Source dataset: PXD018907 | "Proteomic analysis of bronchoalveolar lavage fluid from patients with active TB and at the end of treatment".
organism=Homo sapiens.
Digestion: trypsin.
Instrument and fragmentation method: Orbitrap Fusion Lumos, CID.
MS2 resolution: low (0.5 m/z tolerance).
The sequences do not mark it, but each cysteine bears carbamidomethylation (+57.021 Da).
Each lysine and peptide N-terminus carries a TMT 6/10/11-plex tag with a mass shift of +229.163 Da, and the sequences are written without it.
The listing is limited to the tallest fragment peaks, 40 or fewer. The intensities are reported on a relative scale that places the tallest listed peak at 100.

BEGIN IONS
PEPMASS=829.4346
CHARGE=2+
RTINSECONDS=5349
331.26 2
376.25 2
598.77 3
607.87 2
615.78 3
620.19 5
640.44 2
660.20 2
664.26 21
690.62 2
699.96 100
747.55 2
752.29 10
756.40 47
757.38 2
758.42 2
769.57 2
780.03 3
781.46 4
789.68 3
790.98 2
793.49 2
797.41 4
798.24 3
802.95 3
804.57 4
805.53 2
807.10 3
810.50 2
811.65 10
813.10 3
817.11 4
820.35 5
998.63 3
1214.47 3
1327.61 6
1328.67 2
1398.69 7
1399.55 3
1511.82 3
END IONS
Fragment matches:
- 1398.69: b10
- 1327.61: b9
- 820.35: parent-H2O^2+
- 620.19: b3
- 998.63: b6
- 1399.55: b10 iso1
- 1511.82: b11
- 1214.47: b8
- 331.26: y3
- 1328.67: b9 iso1
Proposed sequence: NYISQYSEIAIQ
Posterior probability: 0.90
Modifications: only the fixed ones | Molecular formula: C72[13C]4H117N16[15N]O24 | Intensity explained: 13% | Cleavages seen: 6 of 11 | Protein's organism: Homo sapiens